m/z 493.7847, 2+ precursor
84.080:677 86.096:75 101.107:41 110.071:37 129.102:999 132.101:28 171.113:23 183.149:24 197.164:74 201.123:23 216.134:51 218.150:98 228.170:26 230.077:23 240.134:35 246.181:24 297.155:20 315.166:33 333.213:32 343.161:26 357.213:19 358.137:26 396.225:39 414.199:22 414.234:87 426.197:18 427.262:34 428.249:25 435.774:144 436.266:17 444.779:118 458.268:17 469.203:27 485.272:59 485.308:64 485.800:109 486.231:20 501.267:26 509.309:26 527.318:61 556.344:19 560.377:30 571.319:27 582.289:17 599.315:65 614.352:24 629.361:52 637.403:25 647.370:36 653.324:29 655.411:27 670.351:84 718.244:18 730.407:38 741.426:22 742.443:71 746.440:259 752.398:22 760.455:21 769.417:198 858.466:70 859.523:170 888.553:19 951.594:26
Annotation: 84.080 is imm(K-NH3), 86.096 is imm(L/I), 101.107 is a1, 201.123 is y2-NH3, 218.150 is y2, 240.134 is b2-NH3, 469.203 is b4-NH3, 485.272 is precursor-NH3++, 486.231 is b4, 571.319 is a5, 582.289 is b5-NH3, 599.315 is b5, 653.324 is b6-NH3, 670.351 is b6, 730.407 is y7, 741.426 is a7, 752.398 is b7-NH3, 769.417 is b7, 858.466 is y8
Interpretation: KQDNIAVKA
Reliability: confident, 99%
Mods: none
Monoisotopic mass: 985.5556 Da
Precursor error: -0.8 ppm
Intensity explained: 35%
Bond coverage: 6 of 8
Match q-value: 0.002
Organism: Homo sapiens
Neutral mass: 985.555 Da
Likely also present: KIGEKVSKV [z=2] - 246.181 is y2, 333.213 is y3, 428.249 is b4, 556.344 is b5, 560.377 is y5, 655.411 is b6, 742.443 is b7, 746.440 is y7, 859.523 is y8

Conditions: The specimen is from Homo sapiens. Recorded for this sample: run type: fraction series; strain: SK-N-MC expressing HLA-A*02:01; material: cells; health: Ewing sarcoma; treatment: untreated; extract: HLA class I peptides (bb7.2 immunoprecipitation); fraction: 10. Undigested sample; no protease applied. Spectrometer: Orbitrap Fusion.